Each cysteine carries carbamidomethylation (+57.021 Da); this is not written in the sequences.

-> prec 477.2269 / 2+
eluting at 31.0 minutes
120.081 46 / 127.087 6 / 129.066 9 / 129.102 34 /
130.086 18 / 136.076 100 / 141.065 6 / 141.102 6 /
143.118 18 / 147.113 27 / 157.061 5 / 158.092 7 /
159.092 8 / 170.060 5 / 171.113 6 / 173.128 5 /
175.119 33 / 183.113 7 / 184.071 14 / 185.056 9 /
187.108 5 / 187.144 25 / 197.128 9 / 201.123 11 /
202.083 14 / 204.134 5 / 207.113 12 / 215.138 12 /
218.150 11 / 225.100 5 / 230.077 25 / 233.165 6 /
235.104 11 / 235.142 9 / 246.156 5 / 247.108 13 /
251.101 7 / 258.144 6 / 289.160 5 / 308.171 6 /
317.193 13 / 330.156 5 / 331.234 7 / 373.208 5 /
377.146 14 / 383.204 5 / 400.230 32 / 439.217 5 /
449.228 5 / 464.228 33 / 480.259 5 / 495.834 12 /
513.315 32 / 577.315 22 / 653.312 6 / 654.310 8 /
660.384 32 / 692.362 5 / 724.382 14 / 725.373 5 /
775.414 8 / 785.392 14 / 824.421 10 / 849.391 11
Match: NDFIM[+15.9949]AAR (prob. 99%)
PTMs: oxidation on M5
Matched intensity: 38%
Bonds covered: 6 of 7
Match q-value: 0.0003
Measured neutral mass: 952.439 Da
Residues whose order the peaks leave open: N1-D2
Assigned peaks: 175.119 y(1) | 246.156 y(2) | 317.193 y(3) | 464.228 y(4) | 577.315 y(5) | 289.160 y(5)^2+ | 724.382 y(6) | 230.077 b(2) | 377.146 b(3) | 158.092 y(1)-NH3 | 400.230 y(4)-CH4SO | 513.315 y(5)-CH4SO | 660.384 y(6)-CH4SO | 775.414 y(7)-CH4SO | 202.083 a(2) | 120.081 Imm-F

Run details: Digestion of the proteins employed trypsin. MS instrument: Q Exactive Plus | fragmentation: HCD.